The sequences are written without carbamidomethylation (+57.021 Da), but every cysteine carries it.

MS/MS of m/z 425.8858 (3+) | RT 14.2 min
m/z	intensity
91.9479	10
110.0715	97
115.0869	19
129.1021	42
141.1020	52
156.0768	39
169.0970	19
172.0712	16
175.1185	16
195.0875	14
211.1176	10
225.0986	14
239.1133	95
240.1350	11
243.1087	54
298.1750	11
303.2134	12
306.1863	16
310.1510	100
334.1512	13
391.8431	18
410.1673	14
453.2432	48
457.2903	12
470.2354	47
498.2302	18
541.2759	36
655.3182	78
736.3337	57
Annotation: imm. H (110.0715) | internal-PA-CO (141.1020) | y1 (156.0768) | internal-PA (169.0970) | y2-H2O (225.0986) | y2 (243.1087) | internal-PLS (298.1750) | y4 (453.2432) | b4 (470.2354) | b5 (541.2759) | b6 (655.3182)
Proposed peptide: RTPDANPAPLSH [99%]
Mods: none; Monoisotopic mass: 1274.6367 Da; Intensity explained: 50%; Taxon: Caulobacter vibrioides

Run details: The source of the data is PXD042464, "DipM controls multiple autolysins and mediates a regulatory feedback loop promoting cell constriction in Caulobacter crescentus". Sample origin: Caulobacter vibrioides. Recorded for this sample: strain: NA1000 derivative; material: cells; extract: anti-FLAG co-immunoprecipitation after formaldehyde crosslinking. Digestion of the proteins employed trypsin. Instrument and fragmentation method: Q Exactive Plus, HCD.